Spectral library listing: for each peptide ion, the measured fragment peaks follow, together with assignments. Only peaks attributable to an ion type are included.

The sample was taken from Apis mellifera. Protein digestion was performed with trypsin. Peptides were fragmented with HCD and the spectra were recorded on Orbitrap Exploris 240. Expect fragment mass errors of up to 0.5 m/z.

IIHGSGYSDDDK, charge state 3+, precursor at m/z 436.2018
<peaks>
129.20 ... 29 <y1-H2O>
136.18 ... 100 <Imm-Y>
147.21 ... 30 <y1>
244.18 ... 5 <y2-H2O>
262.21 ... 33 <y2>
359.22 ... 4 <y3-H2O>
364.28 ... 10 <b3>
377.24 ... 18 <y3>
421.24 ... 4 <b4>
474.23 ... 6 <y4-H2O>
492.24 ... 12 <y4>
493.20 ... 4 <y4 M+1>
508.37 ... 4 <b5>
565.36 ... 9 <b6>
579.34 ... 23 <y5>
580.27 ... 7 <y5 M+1>
</peaks>
Chance of being right: 99%

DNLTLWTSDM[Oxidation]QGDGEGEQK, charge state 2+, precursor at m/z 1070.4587
<peaks>
147.14 ... 12 <y1>
159.17 ... 20 <Imm-W>
230.17 ... 100 <b2>
257.23 ... 10 <y2-H2O>
258.24 ... 15 <y2-NH3>
275.19 ... 13 <y2>
315.22 ... 11 <a3>
343.18 ... 34 <b3>
426.26 ... 97 <b4-H2O>
427.27 ... 31 <b4-H2O M+1>
444.30 ... 34 <b4>
461.32 ... 46 <y4>
539.36 ... 33 <b5-H2O>
647.34 ... 59 <y6>
648.34 ... 9 <y6 M+1>
743.42 ... 12 <b6>
762.38 ... 11 <y7>
819.43 ... 37 <y8>
820.39 ... 9 <y8 M+1>
930.49 ... 16 <y9-NH3>
947.53 ... 10 <y9>
1094.56 ... 13 <y10>
1209.59 ... 9 <y11>
1296.68 ... 14 <y12>
1297.57 ... 9 <y12 M+1>
1397.72 ... 25 <y13>
1398.65 ... 16 <y13 M+1>
1583.82 ... 16 <y14>
</peaks>
Chance of being right: 99%

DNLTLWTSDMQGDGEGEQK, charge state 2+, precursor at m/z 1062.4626
<peaks>
159.19 ... 18 <Imm-W>
202.13 ... 8 <a2>
212.13 ... 12 <b2-H2O>
213.12 ... 13 <b2-NH3>
230.10 ... 100 <b2>
257.14 ... 12 <y2-H2O>
258.25 ... 27 <y2-NH3>
275.27 ... 15 <y2>
315.19 ... 15 <a3>
326.29 ... 8 <b3-NH3>
343.19 ... 27 <b3>
386.28 ... 8 <y3-H2O>
426.23 ... 81 <b4-H2O>
444.22 ... 29 <b4>
461.26 ... 42 <y4>
462.27 ... 16 <y4 M+1>
539.27 ... 20 <b5-H2O>
647.35 ... 51 <y6>
648.35 ... 26 <y6 M+1>
744.33 ... 8 <y7-H2O>
819.49 ... 24 <y8>
930.45 ... 10 <y9-NH3>
1078.58 ... 13 <y10>
1193.58 ... 9 <y11>
1280.59 ... 15 <y12>
1381.70 ... 16 <y13>
</peaks>
Chance of being right: 99%